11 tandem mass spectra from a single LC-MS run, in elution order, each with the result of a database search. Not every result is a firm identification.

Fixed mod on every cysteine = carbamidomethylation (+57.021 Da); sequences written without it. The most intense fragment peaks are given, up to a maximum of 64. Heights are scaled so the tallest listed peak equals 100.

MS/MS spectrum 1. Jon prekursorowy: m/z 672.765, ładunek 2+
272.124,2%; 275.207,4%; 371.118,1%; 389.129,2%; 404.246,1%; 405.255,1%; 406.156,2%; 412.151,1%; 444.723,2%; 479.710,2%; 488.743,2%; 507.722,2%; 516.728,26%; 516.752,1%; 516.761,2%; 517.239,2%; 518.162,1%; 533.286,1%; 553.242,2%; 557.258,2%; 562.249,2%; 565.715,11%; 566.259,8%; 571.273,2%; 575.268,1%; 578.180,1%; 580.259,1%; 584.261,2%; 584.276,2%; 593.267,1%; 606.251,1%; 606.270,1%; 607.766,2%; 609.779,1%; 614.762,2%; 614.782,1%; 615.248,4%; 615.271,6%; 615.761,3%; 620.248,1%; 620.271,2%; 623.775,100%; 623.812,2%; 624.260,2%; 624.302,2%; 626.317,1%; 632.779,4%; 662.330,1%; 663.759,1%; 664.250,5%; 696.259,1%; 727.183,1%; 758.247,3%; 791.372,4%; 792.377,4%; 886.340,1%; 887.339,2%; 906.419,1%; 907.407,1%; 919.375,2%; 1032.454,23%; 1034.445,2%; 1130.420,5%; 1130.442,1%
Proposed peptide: DVGS[Phospho]DEEEEKK
Estimated confidence: very high
Monoisotopic mass: 1343.5130 Da | Bonds covered: 9 of 10
Ions assigned:
- b3, 272.124
- y2, 275.207
- y3, 404.246
- y9-98^2, 516.728
- y4, 533.286
- y9^2, 565.715
- y10-98^2, 566.259
- y10-18^2, 606.251
- y10^2, 615.248
- precursor-98^2, 623.775
- y5, 662.330
- precursor-18^2, 663.759
- precursor-17^2, 664.250
- y6, 791.372
- y7, 906.419
- y9-98, 1032.454
- y9, 1130.420

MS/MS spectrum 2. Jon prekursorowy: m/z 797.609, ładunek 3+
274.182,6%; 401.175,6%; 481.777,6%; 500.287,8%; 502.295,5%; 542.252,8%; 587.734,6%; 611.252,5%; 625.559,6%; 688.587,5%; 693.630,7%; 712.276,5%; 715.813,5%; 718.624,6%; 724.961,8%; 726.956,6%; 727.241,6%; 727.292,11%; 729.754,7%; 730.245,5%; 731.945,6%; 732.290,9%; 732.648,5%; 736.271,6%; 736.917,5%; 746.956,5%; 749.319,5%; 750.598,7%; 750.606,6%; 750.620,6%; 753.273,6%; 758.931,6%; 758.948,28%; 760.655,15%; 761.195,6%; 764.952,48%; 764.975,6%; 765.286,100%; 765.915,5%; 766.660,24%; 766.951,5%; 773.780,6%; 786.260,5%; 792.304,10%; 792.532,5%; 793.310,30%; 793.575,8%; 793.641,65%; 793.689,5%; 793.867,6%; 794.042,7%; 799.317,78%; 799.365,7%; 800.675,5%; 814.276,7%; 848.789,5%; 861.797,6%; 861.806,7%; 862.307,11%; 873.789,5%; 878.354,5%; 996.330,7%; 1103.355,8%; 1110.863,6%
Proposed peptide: none found

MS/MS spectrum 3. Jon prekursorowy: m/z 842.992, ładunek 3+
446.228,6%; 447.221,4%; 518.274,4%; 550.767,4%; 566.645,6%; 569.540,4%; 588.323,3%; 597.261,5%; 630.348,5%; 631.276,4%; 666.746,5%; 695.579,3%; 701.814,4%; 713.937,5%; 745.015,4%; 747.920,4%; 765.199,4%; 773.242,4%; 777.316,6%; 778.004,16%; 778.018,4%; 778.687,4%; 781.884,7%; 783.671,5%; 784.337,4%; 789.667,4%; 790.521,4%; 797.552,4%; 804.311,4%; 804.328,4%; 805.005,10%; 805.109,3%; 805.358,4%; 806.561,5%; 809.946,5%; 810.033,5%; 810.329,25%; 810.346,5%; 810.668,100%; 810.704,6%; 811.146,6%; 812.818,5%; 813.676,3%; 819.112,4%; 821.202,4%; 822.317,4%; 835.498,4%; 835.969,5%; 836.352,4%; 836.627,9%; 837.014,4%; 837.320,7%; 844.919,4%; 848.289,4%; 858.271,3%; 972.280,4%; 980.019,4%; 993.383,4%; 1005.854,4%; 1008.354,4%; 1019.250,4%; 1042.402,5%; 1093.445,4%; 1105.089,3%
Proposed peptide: RQRGS[Phospho]ETGS[Phospho]ETHES[Phospho]DLAPSDK
Estimated confidence: very low
Competing matches: RQRGS[Phospho]ETGS[Phospho]ET[Phospho]HESDLAPSDK, very low; RQRGS[Phospho]ETGSET[Phospho]HES[Phospho]DLAPSDK, very low; RQRGSETGS[Phospho]ET[Phospho]HES[Phospho]DLAPSDK, very low
These differ only in where the modification sits.
Ions assigned (best match):
- y4, 446.228
- y6, 630.348
- b11-17^2, 666.746
- b6-17, 777.316
- precursor-98^3, 810.329
- precursor-17^3, 837.320
- b16^2, 1005.854

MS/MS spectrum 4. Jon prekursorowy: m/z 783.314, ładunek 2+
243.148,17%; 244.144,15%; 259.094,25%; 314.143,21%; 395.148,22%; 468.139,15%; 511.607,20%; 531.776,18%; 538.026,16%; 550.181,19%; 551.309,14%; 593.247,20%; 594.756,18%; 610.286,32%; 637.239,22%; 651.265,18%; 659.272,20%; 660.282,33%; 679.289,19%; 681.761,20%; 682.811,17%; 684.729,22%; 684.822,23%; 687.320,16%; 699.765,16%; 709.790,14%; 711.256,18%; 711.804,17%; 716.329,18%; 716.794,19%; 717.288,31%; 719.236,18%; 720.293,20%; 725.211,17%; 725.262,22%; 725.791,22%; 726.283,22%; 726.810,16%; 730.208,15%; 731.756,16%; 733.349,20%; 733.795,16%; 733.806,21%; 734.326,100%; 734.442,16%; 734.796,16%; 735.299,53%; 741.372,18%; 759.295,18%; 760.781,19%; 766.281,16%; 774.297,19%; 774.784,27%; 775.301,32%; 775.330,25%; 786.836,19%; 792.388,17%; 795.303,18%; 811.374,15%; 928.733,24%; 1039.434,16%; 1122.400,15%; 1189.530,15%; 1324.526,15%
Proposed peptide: NKPGPNIES[Phospho]GNEDD
Estimated confidence: low
Ions assigned:
- b2, 243.148
- b11^2, 594.756
- b12-98^2, 610.286
- b12^2, 659.272
- b13^2, 716.794
- y13-18^2, 717.288
- y13^2, 726.283
- precursor-98^2, 734.326
- precursor-18^2, 774.297
- precursor-17^2, 774.784

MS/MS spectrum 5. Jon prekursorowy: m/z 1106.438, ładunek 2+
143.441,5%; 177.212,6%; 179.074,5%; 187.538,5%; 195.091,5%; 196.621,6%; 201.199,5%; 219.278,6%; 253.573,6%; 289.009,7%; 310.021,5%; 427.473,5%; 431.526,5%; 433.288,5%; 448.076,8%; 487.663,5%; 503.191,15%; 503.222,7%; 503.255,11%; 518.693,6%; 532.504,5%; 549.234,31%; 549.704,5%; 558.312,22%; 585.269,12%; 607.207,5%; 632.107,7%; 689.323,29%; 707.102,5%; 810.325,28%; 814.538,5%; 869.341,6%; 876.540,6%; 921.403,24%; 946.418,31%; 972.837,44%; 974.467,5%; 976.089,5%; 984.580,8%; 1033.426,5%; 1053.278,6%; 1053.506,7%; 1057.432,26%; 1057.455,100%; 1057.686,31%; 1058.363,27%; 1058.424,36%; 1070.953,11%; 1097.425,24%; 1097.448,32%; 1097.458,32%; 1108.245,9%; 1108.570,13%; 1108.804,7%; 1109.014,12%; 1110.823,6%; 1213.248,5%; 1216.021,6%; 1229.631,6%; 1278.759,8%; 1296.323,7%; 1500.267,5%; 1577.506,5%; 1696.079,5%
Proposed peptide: ENS[Phospho]GPVEN[Deamidated]GVSDQEGEEQAR
Estimated confidence: low
Ions assigned:
- y4, 503.255
- y6, 689.323
- b8-98, 810.325
- y8, 946.418
- precursor-98^2, 1057.455
- precursor-18^2, 1097.425

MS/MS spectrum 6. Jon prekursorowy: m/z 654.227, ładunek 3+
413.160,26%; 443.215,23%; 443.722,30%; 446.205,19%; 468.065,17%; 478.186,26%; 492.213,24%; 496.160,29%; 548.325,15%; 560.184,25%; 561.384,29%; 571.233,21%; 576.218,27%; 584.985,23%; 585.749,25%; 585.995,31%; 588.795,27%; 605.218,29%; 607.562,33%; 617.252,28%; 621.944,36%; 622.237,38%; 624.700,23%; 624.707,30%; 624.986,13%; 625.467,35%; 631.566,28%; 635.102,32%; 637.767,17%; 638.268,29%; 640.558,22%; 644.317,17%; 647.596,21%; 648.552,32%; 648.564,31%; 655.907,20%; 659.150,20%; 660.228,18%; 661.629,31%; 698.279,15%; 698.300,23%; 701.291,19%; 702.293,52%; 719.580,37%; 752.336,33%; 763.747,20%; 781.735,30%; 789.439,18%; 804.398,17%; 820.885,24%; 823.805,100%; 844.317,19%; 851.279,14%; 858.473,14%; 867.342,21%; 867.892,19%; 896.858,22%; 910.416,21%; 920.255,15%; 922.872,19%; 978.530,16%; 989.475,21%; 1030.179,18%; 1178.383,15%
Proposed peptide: AY[Phospho]Y[Phospho]EFREEAY[Phospho]HSR
Estimated confidence: high
Monoisotopic mass: 1959.6631 Da | Bonds covered: 7 of 12 | Protein: Heterogeneous nuclear ribonucleoprotein U-like protein 2 (HNRNPUL2, Q1KMD3) | Protein's organism: Homo sapiens
Ions assigned:
- b7^2, 560.184
- b8^2, 624.707
- y9^2, 637.767
- precursor-17^3, 648.552
- b9^2, 660.228
- y10^2, 702.293
- b10^2, 781.735
- y11^2, 823.805

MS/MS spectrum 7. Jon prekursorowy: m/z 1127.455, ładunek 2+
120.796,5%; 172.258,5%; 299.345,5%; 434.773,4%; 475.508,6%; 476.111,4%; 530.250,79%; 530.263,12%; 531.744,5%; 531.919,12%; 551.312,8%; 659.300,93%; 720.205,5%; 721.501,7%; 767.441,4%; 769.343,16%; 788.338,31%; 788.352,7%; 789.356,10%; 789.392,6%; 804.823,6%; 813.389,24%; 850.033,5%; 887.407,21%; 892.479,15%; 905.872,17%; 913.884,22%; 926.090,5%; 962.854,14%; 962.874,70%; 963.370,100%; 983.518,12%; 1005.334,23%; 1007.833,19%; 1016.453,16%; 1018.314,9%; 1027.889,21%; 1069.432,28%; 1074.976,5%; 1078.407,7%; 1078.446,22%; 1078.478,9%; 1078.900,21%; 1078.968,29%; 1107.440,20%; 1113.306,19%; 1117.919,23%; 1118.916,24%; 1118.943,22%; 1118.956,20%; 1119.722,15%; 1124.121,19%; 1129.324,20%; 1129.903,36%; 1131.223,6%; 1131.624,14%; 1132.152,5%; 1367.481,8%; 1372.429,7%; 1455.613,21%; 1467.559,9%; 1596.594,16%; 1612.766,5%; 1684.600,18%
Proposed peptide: VTEPQEES[Phospho]EEEVEEPEER
Estimated confidence: moderate
Ions assigned:
- y4, 530.263
- y5, 659.300
- y6, 788.338
- y7, 887.407
- y15-98^2, 913.884
- y15^2, 962.874
- y15^2+i, 963.370
- y8, 1016.453
- precursor-98^2, 1078.446
- precursor-17^2, 1118.943
- b11, 1367.481

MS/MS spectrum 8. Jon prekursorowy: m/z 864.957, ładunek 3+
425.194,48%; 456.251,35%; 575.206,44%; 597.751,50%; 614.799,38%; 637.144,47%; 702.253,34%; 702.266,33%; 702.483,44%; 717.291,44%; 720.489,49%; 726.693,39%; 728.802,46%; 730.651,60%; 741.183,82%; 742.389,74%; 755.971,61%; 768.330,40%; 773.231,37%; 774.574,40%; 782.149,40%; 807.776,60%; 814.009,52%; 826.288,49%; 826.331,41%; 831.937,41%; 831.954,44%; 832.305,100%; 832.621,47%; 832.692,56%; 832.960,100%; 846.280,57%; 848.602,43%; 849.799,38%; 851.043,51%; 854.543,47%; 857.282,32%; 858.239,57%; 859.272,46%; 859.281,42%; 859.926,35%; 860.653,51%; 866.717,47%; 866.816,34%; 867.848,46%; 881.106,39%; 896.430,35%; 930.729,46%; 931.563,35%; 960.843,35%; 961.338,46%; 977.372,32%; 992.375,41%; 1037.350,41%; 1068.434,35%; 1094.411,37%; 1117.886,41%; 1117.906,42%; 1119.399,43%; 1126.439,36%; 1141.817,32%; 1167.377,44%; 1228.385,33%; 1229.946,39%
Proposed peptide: FNDS[Phospho]EGDDTEET[Phospho]EDY[Phospho]RQFR
Estimated confidence: very low
Competing matches: FNDS[Phospho]EGDDT[Phospho]EETEDY[Phospho]RQFR, very low
These differ only in where the modification sits.
Ions assigned (best match):
- y5^2, 425.194
- b5-98, 575.206
- y9^2, 702.253
- precursor-98^3, 832.305
- precursor-17^3, 859.281
- y14^2, 960.843
- y14^2+i, 961.338

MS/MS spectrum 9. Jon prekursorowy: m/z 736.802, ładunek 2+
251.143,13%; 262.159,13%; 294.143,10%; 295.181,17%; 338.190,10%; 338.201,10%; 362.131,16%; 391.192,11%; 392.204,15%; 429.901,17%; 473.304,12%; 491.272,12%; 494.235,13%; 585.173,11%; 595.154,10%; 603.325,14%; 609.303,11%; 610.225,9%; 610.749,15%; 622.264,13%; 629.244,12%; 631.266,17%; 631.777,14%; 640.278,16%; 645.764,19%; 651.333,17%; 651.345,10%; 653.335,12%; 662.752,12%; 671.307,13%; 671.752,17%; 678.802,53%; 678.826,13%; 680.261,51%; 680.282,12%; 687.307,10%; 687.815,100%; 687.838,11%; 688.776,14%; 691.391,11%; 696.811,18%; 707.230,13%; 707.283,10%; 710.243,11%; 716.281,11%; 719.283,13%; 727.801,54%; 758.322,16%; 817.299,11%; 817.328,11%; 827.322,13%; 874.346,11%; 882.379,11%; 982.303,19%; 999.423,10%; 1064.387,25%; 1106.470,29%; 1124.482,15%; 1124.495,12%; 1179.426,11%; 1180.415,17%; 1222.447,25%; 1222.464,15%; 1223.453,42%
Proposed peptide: IHSSS[Phospho]DDEIDFK
Estimated confidence: very low
Competing matches: IHS[Phospho]SSDDEIDFK, very low; IHSS[Phospho]SDDEIDFK, very low
These differ only in where the modification sits.
Protein: Serine/threonine-protein phosphatase 6 regulatory subunit 3 (PPP6R3, Q5H9R7) | Protein's organism: Homo sapiens
Ions assigned (best match):
- y3-18, 391.192
- b5-98, 494.235
- y11-98^2, 631.266
- y5, 651.333
- y11-17^2, 671.752
- y11^2, 680.261
- precursor-98^2, 687.815
- b6, 707.230
- precursor-18^2, 727.801
- b9, 1064.387
- y10-98, 1124.482
- b10, 1179.426
- y10, 1222.447

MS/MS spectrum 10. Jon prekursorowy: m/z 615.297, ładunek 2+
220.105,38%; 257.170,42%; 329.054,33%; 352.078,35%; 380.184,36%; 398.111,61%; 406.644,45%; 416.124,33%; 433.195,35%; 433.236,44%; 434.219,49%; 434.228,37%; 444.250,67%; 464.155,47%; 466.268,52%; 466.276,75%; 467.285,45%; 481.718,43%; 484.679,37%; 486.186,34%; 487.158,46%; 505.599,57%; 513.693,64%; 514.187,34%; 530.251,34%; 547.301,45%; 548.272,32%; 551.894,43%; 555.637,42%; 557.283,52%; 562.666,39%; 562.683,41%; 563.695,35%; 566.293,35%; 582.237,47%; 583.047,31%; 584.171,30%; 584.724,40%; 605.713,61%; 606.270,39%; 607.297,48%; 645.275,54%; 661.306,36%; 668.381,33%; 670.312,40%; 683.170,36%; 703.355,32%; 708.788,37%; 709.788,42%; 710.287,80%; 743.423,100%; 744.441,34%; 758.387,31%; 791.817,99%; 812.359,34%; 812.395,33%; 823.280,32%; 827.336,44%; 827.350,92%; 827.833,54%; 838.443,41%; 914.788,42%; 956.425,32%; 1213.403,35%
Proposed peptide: ATY[Phospho]APVISAEK
Estimated confidence: moderate
Ions assigned:
- b3-18, 398.111
- b3, 416.124
- y4, 434.228
- b4, 487.158
- y5, 547.301
- y7, 743.423

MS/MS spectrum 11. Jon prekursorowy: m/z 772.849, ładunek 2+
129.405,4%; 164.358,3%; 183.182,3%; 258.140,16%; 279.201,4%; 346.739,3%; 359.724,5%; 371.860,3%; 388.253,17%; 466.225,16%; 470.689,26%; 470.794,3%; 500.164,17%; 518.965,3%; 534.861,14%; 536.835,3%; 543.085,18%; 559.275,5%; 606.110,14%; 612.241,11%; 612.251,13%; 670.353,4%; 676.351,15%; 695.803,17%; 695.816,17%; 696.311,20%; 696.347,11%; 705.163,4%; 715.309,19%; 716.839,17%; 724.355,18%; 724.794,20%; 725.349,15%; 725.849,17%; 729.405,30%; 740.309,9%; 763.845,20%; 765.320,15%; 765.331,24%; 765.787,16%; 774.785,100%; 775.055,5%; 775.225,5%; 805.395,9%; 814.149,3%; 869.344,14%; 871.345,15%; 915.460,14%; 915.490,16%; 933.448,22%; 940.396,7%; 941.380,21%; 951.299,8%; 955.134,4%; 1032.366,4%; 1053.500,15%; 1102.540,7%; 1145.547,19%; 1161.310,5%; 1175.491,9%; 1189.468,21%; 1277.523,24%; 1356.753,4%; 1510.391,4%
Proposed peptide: PGLTY[Phospho]QEALESEK
Estimated confidence: very high
Monoisotopic mass: 1543.6807 Da | Bonds covered: 6 of 12 | Protein: Bromodomain adjacent to zinc finger domain protein 1A (BAZ1A, Q9NRL2) | Protein's organism: Homo sapiens
Ions assigned:
- y2-18, 258.140
- b5, 612.241
- y6, 676.351
- y11^2, 695.816
- y12-18^2, 715.309
- b6, 740.309
- precursor-18^2, 763.845
- y7, 805.395
- b7, 869.344
- y8, 933.448
- b8, 940.396
- y10, 1277.523

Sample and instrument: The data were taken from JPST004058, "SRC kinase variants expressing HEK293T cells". This sample is of Homo sapiens origin. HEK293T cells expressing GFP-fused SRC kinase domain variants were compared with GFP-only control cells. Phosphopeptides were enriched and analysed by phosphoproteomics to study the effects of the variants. Protease for the digest: trypsin.